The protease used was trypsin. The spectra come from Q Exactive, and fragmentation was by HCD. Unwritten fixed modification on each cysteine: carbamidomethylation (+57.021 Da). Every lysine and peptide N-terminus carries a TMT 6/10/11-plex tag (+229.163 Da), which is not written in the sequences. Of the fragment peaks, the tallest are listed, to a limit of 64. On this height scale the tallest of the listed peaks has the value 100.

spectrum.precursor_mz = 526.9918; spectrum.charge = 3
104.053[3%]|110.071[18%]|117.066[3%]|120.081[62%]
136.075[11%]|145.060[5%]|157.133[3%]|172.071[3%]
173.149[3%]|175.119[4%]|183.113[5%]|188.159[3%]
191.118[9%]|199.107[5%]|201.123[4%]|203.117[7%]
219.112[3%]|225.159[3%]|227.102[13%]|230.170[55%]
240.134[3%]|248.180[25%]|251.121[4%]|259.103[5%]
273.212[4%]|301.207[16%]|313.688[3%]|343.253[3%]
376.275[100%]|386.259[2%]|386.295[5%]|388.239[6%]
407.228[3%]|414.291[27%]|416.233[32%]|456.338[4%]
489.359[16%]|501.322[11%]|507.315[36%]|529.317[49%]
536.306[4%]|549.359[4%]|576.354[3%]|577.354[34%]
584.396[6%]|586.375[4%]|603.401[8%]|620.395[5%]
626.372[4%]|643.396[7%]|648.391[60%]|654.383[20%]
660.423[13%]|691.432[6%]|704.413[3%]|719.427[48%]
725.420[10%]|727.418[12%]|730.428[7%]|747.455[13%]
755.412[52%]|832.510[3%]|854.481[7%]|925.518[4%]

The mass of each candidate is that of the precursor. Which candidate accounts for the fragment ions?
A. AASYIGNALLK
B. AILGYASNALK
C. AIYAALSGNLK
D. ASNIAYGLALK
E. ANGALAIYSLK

Selected: C, AIYAALSGNLK. The b and y ion matches total 3 for A, 7 for B, 11 for C, 4 for D and 4 for E.

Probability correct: 99%
Marked peaks:
- 376.275: y1 +K
- 489.359: y2 +L
- 603.401: y3 +N
- 660.423: y4 +G
- 747.455: y5 +S
- 301.207: b1 +A
- 414.291: b2 +I
- 577.354: b3 +Y
- 648.391: b4 +A
- 719.427: b5 +A
- 832.510: b6 +L
- 586.375: y3-NH3
- 643.396: y4-NH3
- 730.428: y5-NH3
- 273.212: a1
- 386.295: a2
- 549.359: a3
- 620.395: a4
- 691.432: a5
- 117.066: SG-CO internal
- 145.060: SG internal
- 172.071: GN internal
- 183.113: LS-H2O internal
- 201.123: LS internal
- 259.103: SGN internal
- 136.075: imm(Y)
- 230.170: tag ion
Likely interfering peptide: GEIPEVAFMK, 3+, precursor 526.97. Ions: b2 416.233, y2 507.315, b3 529.317, b4 626.372, y3 654.383, y4 725.420, b5 755.412, b6 854.481, b7 925.518